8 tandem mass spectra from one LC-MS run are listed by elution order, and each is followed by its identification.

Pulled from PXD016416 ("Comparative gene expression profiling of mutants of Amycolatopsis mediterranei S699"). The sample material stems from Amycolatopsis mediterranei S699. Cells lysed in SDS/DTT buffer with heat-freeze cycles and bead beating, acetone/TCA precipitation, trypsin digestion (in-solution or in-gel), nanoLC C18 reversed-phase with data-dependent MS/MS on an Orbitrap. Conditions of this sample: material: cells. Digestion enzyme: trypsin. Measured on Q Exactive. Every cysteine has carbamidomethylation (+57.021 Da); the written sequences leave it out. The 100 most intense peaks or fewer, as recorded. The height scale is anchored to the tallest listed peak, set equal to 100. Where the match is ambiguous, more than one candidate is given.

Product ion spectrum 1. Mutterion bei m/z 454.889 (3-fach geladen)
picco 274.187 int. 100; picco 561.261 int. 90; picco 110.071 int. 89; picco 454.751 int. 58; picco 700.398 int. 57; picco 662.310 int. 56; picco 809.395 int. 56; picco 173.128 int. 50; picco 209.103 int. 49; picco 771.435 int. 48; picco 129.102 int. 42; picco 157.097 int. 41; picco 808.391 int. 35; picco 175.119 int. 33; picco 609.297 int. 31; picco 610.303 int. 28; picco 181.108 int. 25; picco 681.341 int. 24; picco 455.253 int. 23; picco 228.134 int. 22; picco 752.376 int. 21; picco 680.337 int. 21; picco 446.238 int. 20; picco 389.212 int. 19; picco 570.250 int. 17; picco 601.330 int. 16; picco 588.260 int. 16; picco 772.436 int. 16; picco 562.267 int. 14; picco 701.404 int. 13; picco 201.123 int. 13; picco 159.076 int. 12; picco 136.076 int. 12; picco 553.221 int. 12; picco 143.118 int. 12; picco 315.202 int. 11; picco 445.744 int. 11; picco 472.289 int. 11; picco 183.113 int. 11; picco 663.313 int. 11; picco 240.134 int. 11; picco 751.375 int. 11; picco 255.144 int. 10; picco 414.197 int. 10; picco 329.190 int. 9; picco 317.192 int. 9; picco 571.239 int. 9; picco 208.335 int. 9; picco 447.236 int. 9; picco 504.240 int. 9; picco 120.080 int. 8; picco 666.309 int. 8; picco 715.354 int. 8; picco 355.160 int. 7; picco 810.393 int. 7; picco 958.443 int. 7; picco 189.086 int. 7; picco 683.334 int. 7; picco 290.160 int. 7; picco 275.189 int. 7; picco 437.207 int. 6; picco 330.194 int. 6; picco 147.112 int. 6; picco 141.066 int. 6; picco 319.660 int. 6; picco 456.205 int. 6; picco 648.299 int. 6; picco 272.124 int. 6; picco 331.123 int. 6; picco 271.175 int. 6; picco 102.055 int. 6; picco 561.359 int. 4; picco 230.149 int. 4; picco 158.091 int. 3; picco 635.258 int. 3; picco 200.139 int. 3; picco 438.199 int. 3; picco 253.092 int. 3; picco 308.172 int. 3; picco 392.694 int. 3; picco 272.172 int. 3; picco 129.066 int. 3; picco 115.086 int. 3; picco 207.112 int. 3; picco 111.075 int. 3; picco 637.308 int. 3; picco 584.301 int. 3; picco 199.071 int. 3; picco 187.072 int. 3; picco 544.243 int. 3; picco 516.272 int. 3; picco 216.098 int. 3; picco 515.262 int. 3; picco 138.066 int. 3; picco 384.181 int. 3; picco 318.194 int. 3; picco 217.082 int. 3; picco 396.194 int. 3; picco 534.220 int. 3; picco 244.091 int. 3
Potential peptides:
1) EKDTNLTGDDVR (almost certain)
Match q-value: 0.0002 | From protein: DNA gyrase subunit B (gyrB, A0A9R0U4A8) | Residues: 320-331
Ion assignments: 274.187 y2+, 561.261 y5+, 662.310 y6+, 175.119 y1+, 389.212 y3+, 570.250 b5-H2O+, 588.260 b5+, 562.267 y5+ M+1, 663.313 y6+ M+1, 240.134 b2-H2O+, 571.239 b5-NH3+, 504.240 y4+, 355.160 b3-H2O+, 683.334 b6-H2O+, 275.189 y2+ M+1, 331.123 int(DTN), 102.055 a1+, 230.149 a2+, 158.091 y1-NH3+, 392.694 b7-H2O++
Further peaks fit a co-eluting peptide: VGAAYEAAR (2+), giving 157.097 b2+, 228.134 b3+, 317.192 y3+, 446.238 y4+, 609.297 y5+, 680.337 y6+, 751.375 y7+, 808.391 y8+

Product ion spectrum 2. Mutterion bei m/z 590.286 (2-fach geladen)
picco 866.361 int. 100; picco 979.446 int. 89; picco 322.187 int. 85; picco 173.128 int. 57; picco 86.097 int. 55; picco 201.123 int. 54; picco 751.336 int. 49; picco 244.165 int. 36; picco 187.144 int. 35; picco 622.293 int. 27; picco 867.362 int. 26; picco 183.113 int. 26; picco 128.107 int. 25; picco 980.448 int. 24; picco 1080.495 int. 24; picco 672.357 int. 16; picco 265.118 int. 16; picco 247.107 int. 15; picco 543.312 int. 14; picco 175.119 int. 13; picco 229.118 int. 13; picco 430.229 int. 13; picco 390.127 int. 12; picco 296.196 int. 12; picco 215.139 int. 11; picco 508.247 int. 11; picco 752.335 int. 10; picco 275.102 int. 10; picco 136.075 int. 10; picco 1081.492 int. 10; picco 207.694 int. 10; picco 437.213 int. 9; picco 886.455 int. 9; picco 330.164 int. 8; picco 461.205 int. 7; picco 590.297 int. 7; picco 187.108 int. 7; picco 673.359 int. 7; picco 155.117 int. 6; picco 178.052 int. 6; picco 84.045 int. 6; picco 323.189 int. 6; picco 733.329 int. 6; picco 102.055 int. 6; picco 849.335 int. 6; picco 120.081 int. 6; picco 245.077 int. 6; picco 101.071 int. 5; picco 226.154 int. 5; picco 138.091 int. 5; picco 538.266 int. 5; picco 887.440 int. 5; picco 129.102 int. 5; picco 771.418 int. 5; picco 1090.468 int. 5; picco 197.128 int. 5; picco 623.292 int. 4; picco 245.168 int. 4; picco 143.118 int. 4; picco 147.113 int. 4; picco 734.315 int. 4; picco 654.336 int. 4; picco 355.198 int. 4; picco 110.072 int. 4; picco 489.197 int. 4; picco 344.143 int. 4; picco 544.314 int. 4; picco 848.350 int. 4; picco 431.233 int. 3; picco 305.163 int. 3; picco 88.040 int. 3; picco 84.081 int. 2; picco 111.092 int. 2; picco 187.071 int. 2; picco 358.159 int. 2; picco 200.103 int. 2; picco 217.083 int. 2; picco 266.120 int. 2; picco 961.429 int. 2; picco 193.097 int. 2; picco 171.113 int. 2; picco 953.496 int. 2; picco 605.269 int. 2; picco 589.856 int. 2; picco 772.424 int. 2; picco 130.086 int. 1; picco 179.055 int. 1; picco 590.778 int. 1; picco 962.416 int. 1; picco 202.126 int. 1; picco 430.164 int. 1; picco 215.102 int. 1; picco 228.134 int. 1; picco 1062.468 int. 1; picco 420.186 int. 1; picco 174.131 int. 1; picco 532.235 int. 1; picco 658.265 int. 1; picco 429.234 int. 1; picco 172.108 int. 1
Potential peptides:
1) VTLDENADFR (almost certain)
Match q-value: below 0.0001 | From protein: Succinate--CoA ligase [ADP-forming] subunit beta (sucC, A0A9R0NRH5) | Residues: 208-217
Ion assignments: 866.361 y7+, 979.446 y8+, 322.187 y2+, 173.128 a2+, 86.097 imm(L/I), 201.123 b2+, 751.336 y6+, 187.144 int(TL-CO), 622.293 y5+, 867.362 y7+ M+1, 183.113 b2-H2O+, 980.448 y8+ M+1, 1080.495 y9+, 175.119 y1+, 229.118 int(LD), 296.196 b3-H2O+, 215.139 int(TL), 508.247 y4+, 752.335 y6+ M+1, 1081.492 y9+ M+1, 437.213 y3+, 330.164 int(TLD), 84.045 imm(E-H2O), 323.189 y2+ M+1, 733.329 y6-H2O+, 102.055 imm(E), 849.335 y7-NH3+, 120.081 imm(F), 245.077 int(DE), 197.128 int(TL-H2O), 623.292 y5+ M+1, 734.315 y6-NH3+, 848.350 y7-H2O+, 305.163 y2-NH3+, 88.040 imm(D), 187.071 int(AD), 358.159 int(LDE), 217.083 int(DE-CO), 961.429 y8-H2O+, 605.269 y5-NH3+, 962.416 y8-NH3+, 202.126 b2+ M+1, 420.186 y3-NH3+, 174.131 a2+ M+1, 532.235 y9-NH3++, 429.234 b4+

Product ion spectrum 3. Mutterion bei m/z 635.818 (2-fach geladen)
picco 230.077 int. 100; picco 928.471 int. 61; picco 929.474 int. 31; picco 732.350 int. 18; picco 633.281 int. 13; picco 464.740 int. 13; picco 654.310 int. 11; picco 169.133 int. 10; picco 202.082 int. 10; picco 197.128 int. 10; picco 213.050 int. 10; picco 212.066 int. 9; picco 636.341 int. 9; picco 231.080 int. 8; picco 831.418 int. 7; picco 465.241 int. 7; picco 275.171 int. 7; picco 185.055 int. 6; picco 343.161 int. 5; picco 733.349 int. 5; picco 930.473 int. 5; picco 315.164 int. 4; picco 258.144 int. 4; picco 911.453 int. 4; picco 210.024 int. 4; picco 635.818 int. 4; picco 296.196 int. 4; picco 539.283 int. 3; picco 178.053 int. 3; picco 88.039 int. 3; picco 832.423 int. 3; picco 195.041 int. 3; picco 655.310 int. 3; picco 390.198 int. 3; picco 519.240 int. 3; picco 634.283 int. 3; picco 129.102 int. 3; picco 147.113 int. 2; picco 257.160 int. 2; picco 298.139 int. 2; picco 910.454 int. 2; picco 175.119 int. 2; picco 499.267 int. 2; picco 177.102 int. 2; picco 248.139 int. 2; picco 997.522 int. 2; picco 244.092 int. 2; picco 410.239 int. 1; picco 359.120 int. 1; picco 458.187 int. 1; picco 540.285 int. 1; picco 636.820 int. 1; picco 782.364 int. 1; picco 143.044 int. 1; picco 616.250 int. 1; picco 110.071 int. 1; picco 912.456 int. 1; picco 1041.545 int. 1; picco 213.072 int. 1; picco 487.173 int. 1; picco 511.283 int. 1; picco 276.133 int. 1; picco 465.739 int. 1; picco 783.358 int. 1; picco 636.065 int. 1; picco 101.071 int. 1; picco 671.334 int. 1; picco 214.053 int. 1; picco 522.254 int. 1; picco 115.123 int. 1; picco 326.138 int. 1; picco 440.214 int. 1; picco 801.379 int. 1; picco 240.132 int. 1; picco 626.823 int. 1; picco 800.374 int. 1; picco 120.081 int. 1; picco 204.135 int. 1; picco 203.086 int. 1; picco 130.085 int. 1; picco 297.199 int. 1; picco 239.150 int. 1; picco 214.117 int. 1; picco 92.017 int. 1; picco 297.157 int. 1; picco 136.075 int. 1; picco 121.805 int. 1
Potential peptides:
1) DNIPVVNEDQK (almost certain)
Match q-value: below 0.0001 | From protein: Uncharacterized protein (RAM_32415, A0A9R0P259) | Residues: 108-118
Ion assignments: 230.077 b2+, 928.471 y8+, 929.474 y8+ M+1, 732.350 y6+, 633.281 y5+, 464.740 y8++, 654.310 int(PVVNED), 169.133 int(PV-CO), 202.082 a2+, 197.128 int(PV), 213.050 b2-NH3+, 212.066 b2-H2O+, 231.080 b2+ M+1, 831.418 y7+, 465.241 y8++ M+1, 275.171 y2+, 343.161 b3+, 733.349 y6+ M+1, 930.473 y8+ M+2, 315.164 a3+, 258.144 y2-NH3+, 911.453 y8-NH3+, 635.818 precursor++, 296.196 int(PVV), 539.283 b5+, 88.039 a1+, 832.423 y7+ M+1, 655.310 int(PVVNED) M+1, 390.198 y3+, 519.240 y4+, 634.283 y5+ M+1, 129.102 y1-H2O+, 147.113 y1+, 257.160 y2-H2O+, 910.454 y8-H2O+, 244.092 int(NE), 410.239 int(PVVN), 359.120 int(NED), 458.187 int(VNED), 540.285 b5+ M+1, 616.250 y5-NH3+, 912.456 y8-NH3+ M+1, 213.072 b2-H2O+ M+1, 511.283 a5+, 465.739 y8++ M+2, 101.071 imm(Q), 214.053 b2-NH3+ M+1, 522.254 b5-NH3+, 326.138 b3-NH3+, 440.214 b4+, 203.086 a2+ M+1, 130.085 y1-NH3+, 297.199 int(PVV) M+1, 214.117 int(VN)

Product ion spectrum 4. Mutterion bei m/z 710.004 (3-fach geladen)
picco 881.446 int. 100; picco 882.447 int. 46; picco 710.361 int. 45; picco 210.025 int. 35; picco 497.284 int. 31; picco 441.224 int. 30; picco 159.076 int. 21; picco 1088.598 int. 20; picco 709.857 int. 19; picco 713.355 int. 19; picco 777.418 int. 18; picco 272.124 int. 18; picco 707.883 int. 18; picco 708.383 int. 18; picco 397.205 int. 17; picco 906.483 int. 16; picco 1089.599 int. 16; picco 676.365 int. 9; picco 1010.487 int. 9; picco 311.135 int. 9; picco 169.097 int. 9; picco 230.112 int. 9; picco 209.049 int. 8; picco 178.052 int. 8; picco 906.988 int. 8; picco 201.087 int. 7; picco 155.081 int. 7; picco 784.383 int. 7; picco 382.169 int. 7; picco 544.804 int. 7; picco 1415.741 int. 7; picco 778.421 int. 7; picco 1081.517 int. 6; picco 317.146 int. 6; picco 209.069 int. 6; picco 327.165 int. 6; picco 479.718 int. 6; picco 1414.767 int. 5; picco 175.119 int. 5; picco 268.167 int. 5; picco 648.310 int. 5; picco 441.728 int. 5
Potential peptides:
1) EAQAEAFGTAAAEPASEPQPR (highly likely)
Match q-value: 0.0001 | From protein: YbaB/EbfC DNA-binding family protein (RAM_21080, A0A9R0NXX2) | Residues: 118-138
Ion assignments: 881.446 y8+, 882.447 y8+ M+1, 497.284 y4+, 441.224 y8++, 159.076 int(GT), 713.355 y6+, 272.124 int(AEA), 1010.487 y9+, 311.135 b3-H2O+, 169.097 int(PA), 230.112 int(GTA), 201.087 b2+, 784.383 y7+, 382.169 b4-H2O+, 1081.517 y10+, 175.119 y1+, 441.728 y8++ M+1

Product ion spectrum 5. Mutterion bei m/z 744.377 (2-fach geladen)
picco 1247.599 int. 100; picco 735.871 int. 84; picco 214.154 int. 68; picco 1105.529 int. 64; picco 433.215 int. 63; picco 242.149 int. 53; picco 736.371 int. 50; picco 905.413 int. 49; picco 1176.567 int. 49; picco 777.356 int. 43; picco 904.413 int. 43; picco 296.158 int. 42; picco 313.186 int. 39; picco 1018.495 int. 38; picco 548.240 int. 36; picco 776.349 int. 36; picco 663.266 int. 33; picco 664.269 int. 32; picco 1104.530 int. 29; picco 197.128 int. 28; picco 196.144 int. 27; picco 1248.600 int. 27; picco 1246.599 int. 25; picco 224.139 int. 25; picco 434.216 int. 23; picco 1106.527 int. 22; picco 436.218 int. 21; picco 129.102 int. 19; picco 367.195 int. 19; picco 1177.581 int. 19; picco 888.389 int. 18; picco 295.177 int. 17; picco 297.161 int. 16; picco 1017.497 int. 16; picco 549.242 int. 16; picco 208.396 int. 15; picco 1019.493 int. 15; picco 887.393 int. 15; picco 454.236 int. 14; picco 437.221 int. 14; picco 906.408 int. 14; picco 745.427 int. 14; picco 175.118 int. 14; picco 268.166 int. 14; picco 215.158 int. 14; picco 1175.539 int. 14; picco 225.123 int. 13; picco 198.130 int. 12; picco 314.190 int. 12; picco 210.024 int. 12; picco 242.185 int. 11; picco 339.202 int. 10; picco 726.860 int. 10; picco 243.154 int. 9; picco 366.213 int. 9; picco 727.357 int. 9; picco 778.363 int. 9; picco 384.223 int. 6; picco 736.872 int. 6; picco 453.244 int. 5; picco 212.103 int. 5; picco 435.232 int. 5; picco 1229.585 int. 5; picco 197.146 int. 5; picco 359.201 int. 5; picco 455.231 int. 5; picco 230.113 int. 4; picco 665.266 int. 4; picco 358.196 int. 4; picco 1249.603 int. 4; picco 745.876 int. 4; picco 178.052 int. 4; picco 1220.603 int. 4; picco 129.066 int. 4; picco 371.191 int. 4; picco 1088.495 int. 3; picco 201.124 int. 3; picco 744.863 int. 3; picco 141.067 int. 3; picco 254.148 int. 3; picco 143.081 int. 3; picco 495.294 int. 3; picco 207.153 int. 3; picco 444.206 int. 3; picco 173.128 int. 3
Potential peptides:
1) QLAASLQLDDGSNR (almost certain)
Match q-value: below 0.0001 | From protein: FHA domain-containing protein (RAM_00285, A0A9R0NQ35) | Residues: 316-329
Ion assignments: 735.871 precursor-NH3++, 214.154 a2+, 433.215 y4+, 242.149 b2+, 736.371 precursor-NH3++ M+1, 905.413 y8+ M+1, 904.413 y8+, 296.158 b3-NH3+, 313.186 b3+, 548.240 y5+, 776.349 y7+, 663.266 y6+, 1104.530 y10+, 1246.599 y12+, 224.139 b2-H2O+, 434.216 y4+ M+1, 367.195 b4-NH3+, 295.177 b3-H2O+, 297.161 b3-NH3+ M+1, 1017.497 y9+, 549.242 y5+ M+1, 887.393 y8-NH3+, 175.118 y1+, 215.158 a2+ M+1, 225.123 b2-NH3+, 314.190 b3+ M+1, 243.154 b2+ M+1, 366.213 b4-H2O+, 384.223 b4+, 736.872 precursor-NH3++ M+2, 453.244 b5-H2O+, 212.103 int(AAS-H2O), 1229.585 y12-NH3+, 230.113 int(AAS), 201.124 int(SL), 143.081 int(AA), 173.128 int(SL-CO)

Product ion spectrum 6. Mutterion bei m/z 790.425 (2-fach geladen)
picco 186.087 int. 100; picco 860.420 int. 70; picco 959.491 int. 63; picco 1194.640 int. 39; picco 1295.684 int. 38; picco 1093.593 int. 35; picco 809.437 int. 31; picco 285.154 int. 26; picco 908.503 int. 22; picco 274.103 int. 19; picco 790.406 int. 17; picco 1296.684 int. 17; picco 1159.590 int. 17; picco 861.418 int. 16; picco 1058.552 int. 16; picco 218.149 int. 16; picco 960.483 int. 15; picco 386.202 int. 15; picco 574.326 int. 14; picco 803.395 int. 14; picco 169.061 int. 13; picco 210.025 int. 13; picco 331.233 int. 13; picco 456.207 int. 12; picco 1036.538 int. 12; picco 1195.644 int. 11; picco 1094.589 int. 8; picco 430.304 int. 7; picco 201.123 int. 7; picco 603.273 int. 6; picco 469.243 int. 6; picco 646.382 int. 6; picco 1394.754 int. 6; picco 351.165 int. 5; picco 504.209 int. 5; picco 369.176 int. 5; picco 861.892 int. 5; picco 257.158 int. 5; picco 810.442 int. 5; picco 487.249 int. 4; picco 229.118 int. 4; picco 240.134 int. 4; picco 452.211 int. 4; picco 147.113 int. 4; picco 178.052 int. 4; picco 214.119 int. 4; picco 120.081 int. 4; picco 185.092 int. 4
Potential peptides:
1) ANVTTGQVYSEVIAK (highly likely)
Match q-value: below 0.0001 | From protein: CTP synthase (pyrG, A0A9R0P1N3) | Residues: 51-65
Ion assignments: 186.087 b2+, 1194.640 y11+, 1295.684 y12+, 1093.593 y10+, 809.437 y7+, 285.154 b3+, 908.503 y8+, 1296.684 y12+ M+1, 218.149 y2+, 386.202 b4+, 169.061 b2-NH3+, 331.233 y3+, 1195.644 y11+ M+1, 1094.589 y10+ M+1, 430.304 y4+, 201.123 y2-NH3+, 469.243 b5-H2O+, 646.382 y6+, 1394.754 y13+, 369.176 b4-NH3+, 257.158 a3+, 810.442 y7+ M+1, 487.249 b5+, 229.118 int(EV), 147.113 y1+, 214.119 int(NV)
Further peaks fit a co-eluting peptide: SDAFTVVGGGDSAAAVR (2+), giving 274.103 b3+, 574.326 y6+, 803.395 y9+, 860.420 y10+, 959.491 y11+, 1058.552 y12+

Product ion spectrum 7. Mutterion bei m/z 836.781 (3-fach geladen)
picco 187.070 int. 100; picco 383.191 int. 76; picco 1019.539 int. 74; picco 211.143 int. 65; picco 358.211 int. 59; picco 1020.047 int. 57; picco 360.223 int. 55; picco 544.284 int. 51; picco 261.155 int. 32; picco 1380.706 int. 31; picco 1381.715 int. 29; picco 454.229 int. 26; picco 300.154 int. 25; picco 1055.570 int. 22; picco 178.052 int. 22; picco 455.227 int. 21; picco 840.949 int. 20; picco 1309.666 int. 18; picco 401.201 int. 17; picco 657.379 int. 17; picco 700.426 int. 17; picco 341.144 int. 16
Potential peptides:
1) DALTAPLFWIATNAGHEGAVIVNK (highly likely)
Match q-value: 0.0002 | From protein: Chaperonin GroEL (groEL, A0A9R0U687) | Residues: 443-466
Ion assignments: 187.070 b2+, 383.191 b4-H2O+, 211.143 int(PL), 358.211 int(PLF), 360.223 y3+, 261.155 y2+, 1380.706 y14+, 1381.715 y14+ M+1, 454.229 b5-H2O+, 300.154 b3+, 1309.666 y13+, 401.201 b4+, 700.426 y7+

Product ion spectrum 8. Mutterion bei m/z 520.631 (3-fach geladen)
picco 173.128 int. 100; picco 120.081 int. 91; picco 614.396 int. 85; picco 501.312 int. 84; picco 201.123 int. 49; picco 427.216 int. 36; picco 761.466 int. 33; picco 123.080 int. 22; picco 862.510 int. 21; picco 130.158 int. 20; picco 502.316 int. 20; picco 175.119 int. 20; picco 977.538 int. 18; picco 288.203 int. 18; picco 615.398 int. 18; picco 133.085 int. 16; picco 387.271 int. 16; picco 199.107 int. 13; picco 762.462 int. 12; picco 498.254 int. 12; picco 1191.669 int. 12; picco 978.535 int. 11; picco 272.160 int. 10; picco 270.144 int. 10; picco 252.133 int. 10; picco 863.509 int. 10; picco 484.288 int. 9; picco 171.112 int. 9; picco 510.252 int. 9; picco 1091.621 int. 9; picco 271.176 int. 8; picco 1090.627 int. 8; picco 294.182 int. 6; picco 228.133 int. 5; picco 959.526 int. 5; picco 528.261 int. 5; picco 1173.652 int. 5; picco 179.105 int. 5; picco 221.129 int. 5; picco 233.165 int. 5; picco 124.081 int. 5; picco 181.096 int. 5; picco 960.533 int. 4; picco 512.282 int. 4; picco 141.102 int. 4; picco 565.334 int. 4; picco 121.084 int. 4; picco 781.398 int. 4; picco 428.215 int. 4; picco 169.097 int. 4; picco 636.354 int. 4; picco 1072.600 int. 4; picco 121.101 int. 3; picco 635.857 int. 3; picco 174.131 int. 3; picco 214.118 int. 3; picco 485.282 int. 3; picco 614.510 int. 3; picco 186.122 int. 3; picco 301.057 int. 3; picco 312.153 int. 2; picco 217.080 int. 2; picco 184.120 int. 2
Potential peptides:
1) TVAPTLDTFLNVIR (almost certain)
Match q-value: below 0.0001 | From protein: Small ribosomal subunit protein bS6 (rpsF, A0A9R0UG69) | Residues: 12-25
Ion assignments: 173.128 a2+, 120.081 imm(F), 614.396 y5+, 501.312 y4+, 201.123 b2+, 427.216 int(PTLD), 761.466 y6+, 862.510 y7+, 502.316 y4+ M+1, 175.119 y1+, 977.538 y8+, 288.203 y2+, 615.398 y5+ M+1, 387.271 y3+, 199.107 int(PT), 762.462 y6+ M+1, 1191.669 y10+, 978.535 y8+ M+1, 272.160 b3+, 270.144 int(APT), 252.133 int(APT-H2O), 863.509 y7+ M+1, 484.288 y4-NH3+, 171.112 int(VA), 1091.621 y9+ M+1, 271.176 y2-NH3+, 1090.627 y9+, 228.133 int(LN), 959.526 y8-H2O+, 528.261 int(PTLDT), 1173.652 y10-H2O+, 181.096 int(PT-H2O), 960.533 y8-H2O+ M+1, 141.102 int(AP-CO), 565.334 b6-H2O+, 121.084 imm(F) M+1, 169.097 int(AP), 636.354 y11-NH3++, 635.857 y11-H2O++, 174.131 a2+ M+1, 214.118 int(NV), 186.122 int(NV-CO), 217.080 int(DT)